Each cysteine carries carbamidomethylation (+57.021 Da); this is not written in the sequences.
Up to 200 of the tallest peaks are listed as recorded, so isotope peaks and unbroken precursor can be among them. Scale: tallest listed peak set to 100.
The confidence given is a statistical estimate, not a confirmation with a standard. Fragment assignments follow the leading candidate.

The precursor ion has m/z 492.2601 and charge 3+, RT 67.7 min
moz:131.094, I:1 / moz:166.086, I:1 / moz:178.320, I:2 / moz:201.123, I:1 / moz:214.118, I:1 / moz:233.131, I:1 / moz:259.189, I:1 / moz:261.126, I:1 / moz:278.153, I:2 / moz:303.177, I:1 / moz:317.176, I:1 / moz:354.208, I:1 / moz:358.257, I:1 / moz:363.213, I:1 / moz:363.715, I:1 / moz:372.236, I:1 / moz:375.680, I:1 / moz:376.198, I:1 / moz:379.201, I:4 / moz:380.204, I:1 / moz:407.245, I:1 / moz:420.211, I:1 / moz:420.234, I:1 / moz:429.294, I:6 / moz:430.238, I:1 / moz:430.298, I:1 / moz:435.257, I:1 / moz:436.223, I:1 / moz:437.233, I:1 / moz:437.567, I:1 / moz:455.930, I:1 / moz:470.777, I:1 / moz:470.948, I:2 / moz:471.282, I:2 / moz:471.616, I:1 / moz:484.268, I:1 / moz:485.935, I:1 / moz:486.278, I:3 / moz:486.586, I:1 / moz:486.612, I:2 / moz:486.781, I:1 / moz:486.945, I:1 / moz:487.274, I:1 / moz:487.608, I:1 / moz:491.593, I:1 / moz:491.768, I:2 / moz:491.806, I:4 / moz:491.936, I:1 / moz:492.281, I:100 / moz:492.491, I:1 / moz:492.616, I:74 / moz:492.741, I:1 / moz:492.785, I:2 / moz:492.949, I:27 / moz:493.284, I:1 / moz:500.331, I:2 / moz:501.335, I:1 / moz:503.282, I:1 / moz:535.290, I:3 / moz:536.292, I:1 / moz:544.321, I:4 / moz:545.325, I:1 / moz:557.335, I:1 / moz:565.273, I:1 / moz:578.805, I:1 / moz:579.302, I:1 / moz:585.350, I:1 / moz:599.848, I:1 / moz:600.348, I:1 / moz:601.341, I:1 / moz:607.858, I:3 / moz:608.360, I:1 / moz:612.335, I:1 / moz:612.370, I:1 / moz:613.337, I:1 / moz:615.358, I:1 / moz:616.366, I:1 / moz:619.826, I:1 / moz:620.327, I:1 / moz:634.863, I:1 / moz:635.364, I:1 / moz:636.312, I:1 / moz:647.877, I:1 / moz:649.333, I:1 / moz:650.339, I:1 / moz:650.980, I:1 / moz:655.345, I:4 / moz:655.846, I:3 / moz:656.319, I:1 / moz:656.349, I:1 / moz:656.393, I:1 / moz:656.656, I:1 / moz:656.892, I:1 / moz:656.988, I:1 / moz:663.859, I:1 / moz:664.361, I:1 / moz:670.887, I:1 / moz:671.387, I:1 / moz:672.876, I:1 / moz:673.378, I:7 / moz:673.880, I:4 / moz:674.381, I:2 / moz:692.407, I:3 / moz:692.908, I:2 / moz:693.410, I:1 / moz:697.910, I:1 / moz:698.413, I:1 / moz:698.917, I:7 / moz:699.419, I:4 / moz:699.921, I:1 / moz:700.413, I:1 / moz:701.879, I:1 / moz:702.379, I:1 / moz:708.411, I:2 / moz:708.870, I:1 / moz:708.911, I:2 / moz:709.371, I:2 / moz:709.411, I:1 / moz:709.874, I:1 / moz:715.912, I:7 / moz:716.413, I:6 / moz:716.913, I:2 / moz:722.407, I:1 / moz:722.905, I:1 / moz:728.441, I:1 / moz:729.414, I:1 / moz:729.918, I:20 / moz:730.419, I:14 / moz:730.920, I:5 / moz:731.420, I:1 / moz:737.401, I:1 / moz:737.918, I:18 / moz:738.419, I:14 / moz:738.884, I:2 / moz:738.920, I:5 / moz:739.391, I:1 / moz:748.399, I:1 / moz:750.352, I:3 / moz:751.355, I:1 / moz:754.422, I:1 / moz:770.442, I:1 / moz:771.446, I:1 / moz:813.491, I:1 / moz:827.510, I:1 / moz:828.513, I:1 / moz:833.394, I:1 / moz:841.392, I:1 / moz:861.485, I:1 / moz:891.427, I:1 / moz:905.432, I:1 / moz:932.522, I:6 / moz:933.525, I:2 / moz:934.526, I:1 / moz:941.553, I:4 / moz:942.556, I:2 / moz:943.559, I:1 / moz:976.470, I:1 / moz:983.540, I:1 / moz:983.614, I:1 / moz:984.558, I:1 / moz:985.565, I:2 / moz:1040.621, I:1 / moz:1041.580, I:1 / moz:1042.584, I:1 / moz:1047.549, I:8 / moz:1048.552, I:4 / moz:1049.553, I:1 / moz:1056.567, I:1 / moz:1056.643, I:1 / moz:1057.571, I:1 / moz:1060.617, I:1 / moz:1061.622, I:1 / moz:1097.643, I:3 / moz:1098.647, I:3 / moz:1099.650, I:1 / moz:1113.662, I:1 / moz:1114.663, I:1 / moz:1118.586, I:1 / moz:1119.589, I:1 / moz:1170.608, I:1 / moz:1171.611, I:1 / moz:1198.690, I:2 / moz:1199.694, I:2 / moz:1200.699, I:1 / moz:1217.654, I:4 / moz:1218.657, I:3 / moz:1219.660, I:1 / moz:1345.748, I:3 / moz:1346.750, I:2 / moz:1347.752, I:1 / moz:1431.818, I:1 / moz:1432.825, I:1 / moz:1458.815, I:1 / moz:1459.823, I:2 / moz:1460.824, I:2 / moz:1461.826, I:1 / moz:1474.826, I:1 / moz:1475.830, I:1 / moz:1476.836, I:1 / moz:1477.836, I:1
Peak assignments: 565.273 y4 | 636.312 y5 | 750.352 y6 | 375.680 y6²⁺ | 420.211 z3 | 612.335 b6 | 1056.567 c10 | 1170.608 c11 | 486.586 prec-NH3³⁺ | 613.337 b6+i | 751.355 y6+i | 1057.571 c10+i | 1171.611 c11+i
Match: PVTVNTLNAENFR [90%]
Modifications: none
Formula: C64H103N19O21
Error: +0.6 ppm
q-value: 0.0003
Observed mass: 1473.758 Da

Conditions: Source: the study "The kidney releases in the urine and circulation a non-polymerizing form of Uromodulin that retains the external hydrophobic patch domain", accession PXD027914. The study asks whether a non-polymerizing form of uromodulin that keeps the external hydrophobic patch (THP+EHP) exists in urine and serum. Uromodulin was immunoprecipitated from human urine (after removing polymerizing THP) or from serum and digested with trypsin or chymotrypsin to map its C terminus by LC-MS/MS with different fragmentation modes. Sample conditions: organism: Homo sapiens; method: Orbitrap Fusion Lumos, trypsin digest, EThcD. Digest: trypsin. Spectra were acquired by EThcD fragmentation.